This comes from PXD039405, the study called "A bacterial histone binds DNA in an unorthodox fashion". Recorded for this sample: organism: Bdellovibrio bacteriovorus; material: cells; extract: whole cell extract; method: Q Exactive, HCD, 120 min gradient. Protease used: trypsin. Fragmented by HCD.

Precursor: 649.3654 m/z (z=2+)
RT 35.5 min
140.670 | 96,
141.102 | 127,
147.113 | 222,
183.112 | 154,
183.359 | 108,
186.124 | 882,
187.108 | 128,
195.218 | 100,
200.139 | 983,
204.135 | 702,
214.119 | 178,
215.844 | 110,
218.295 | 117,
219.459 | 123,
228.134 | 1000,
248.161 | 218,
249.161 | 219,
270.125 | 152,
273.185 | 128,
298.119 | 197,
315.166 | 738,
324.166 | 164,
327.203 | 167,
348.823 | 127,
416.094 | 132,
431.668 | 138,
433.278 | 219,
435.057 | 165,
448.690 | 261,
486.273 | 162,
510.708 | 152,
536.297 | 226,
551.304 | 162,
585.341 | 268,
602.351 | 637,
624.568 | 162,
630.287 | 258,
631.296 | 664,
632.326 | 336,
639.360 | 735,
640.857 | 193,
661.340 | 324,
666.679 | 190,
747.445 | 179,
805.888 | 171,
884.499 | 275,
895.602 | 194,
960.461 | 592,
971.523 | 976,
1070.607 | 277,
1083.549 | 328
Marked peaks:
- 204.14: y1
- 433.28: y3
- 747.45: y6
- 884.50: y7
- 971.52: y8
- 486.27: y8++
- 1070.61: y9
- 228.13: b2
- 327.20: b3
- 551.30: b5
- 186.12: y1-H2O
- 187.11: y1-NH3
- 200.14: a2
- 640.86: prec-NH3++
- 315.17: SNI internal
- 324.17: VSH internal
Match: NLVSHSNIKTK(cam) (favoured, 75%) or NLVSHSNIK(cam)TK (outside chance, 15%)
The doubt is over which residue is modified.
Source protein: Large ribosomal subunit protein bL28 (rpmB, A0A150WF15)
Position in protein: 15-25